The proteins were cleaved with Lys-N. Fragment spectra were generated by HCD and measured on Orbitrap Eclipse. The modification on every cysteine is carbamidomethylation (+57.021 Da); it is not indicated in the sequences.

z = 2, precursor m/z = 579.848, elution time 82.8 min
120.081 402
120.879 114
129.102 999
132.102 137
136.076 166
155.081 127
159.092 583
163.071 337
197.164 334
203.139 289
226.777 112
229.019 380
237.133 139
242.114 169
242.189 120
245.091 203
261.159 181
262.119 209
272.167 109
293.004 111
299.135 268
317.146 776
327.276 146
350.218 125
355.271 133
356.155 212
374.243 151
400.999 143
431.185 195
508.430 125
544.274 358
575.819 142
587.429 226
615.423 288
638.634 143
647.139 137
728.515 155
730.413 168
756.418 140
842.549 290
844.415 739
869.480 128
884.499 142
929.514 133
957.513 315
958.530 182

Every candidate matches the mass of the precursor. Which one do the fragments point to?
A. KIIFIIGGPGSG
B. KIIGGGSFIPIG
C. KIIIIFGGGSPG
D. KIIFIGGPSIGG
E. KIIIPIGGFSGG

A = KIIFIIGGPGSG.

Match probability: 0.99
What each peak is: immonium F at 120.081, y2 at 163.071, internal PGS at 242.114, b2 at 242.189, y4-H2O at 299.135, y4 at 317.146, a3 at 327.276, b3 at 355.271, y5-H2O at 356.155, internal IIF at 374.243, y6 at 431.185, y7 at 544.274, a5 at 587.429, b5 at 615.423, b6 at 728.515, b8 at 842.549